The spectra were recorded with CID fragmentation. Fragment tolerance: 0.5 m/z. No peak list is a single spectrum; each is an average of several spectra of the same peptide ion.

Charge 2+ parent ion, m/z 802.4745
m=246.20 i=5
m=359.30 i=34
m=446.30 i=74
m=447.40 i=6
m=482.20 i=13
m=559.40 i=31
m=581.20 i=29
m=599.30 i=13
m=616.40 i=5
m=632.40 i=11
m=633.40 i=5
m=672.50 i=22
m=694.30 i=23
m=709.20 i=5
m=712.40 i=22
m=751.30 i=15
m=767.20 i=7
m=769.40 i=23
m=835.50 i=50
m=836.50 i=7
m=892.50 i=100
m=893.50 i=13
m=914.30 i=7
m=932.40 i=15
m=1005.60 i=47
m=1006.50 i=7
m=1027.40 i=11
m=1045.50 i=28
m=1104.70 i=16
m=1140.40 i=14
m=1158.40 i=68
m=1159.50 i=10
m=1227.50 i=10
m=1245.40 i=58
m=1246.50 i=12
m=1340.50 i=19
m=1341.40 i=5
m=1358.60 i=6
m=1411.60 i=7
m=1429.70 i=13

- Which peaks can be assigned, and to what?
  y2+ 246.20 | y3+ 359.30 | y4+ 446.30 | y5+ 559.40 | y6+ 672.50 | y7+ 835.50 | y8+ 892.50 | y9+ 1005.60 | y10+ 1104.70 | b6+ 599.30 | b7+ 712.40 | b8+ 769.40 | b9+ 932.40 | b10+ 1045.50 | b11+ 1158.40 | b12+ 1245.40 | b13+ 1358.60 | b14+ 1429.70 | b5-H2O+ 482.20 | b6-H2O+ 581.20 | b7-H2O+ 694.30 | b8-H2O+ 751.30 | b9-H2O+ 914.30 | b10-H2O+ 1027.40 | b12-H2O+ 1227.50 | b14-H2O+ 1411.60 | y4+ M+1 447.40 | y7+ M+1 836.50 | y8+ M+1 893.50 | y9+ M+1 1006.50 | b11+ M+1 1159.50 | b12+ M+1 1246.50

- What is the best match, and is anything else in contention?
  {"SVAELVIGYIISLAR": 0.99}

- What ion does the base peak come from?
  The peak at m/z 892.50 belongs to y8+, i.e. the last 8 residues (GYIISLAR), charge 1+.